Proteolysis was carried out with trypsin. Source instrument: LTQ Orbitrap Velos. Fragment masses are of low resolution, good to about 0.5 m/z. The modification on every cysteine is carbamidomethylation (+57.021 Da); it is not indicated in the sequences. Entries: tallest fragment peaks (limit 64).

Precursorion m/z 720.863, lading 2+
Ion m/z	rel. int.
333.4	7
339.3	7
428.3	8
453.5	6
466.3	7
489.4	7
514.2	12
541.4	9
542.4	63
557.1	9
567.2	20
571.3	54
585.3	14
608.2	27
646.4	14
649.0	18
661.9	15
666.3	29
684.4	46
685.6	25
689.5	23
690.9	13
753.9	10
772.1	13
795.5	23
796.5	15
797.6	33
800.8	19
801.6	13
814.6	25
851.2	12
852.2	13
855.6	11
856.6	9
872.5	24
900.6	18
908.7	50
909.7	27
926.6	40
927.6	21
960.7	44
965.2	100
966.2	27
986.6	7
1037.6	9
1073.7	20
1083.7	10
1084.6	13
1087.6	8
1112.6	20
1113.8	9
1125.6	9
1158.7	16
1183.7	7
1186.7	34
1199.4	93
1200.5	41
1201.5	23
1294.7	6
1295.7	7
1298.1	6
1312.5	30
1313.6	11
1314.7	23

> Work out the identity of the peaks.
567.2 (y5) | 666.3 (y6) | 795.5 (y7) | 926.6 (y8) | 1112.6 (y9) | 1199.4 (y10) | 1312.5 (y11) | 646.4 (b5) | 1037.6 (b8) | 1295.7 (y11-NH3) | 796.5 (y7 13C) | 927.6 (y8 13C) | 1113.8 (y9 13C) | 1200.5 (y10 13C) | 1313.6 (y11 13C)

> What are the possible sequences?
KISWMEVYAGEK
Confidence: 99%